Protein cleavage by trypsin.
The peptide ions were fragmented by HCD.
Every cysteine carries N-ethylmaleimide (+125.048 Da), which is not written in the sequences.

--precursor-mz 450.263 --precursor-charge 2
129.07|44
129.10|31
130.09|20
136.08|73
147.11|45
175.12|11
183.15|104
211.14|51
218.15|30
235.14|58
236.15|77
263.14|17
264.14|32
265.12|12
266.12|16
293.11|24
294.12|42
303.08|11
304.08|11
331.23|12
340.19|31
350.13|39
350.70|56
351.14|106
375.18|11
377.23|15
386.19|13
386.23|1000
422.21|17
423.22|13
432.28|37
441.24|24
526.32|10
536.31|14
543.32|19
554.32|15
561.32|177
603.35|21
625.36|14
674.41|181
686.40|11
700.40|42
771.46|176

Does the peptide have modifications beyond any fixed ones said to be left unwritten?
No reportable modification.

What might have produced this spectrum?
GAPLETLAK, probability 99%

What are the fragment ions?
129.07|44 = b2+
129.10|31 = y1-H2O+
130.09|20 = y1-NH3+
136.08|73 = unassigned
147.11|45 = y1+
175.12|11 = unassigned
183.15|104 = int PL-CO
211.14|51 = int PL
218.15|30 = y2+
235.14|58 = unassigned
236.15|77 = unassigned
263.14|17 = unassigned
264.14|32 = unassigned
265.12|12 = unassigned
266.12|16 = unassigned
293.11|24 = unassigned
294.12|42 = unassigned
303.08|11 = unassigned
304.08|11 = unassigned
331.23|12 = y3+
340.19|31 = int PLE
350.13|39 = unassigned
350.70|56 = unassigned
351.14|106 = unassigned
375.18|11 = unassigned
377.23|15 = y7-H2O++
386.19|13 = unassigned
386.23|1000 = y7++
422.21|17 = unassigned
423.22|13 = unassigned
432.28|37 = y4+
441.24|24 = int PLET
526.32|10 = unassigned
536.31|14 = unassigned
543.32|19 = y5-H2O+
554.32|15 = int PLETL
561.32|177 = y5+
603.35|21 = unassigned
625.36|14 = int PLETLA
674.41|181 = y6+
686.40|11 = unassigned
700.40|42 = unassigned
771.46|176 = y7+

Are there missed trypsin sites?
No, none.

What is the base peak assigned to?
The signal at m/z 386.23 is annotated y7++: the last 7 residues (PLETLAK), charge 2+.

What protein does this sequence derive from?
Delta-9 fatty acid desaturase (SCD, A0A191UMV5, Rhodotorula toruloides), residues 518 to 526; number of other genes with the same peptide: 1.

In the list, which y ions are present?
y1, y2, y3, y4, y5, y6 and y7.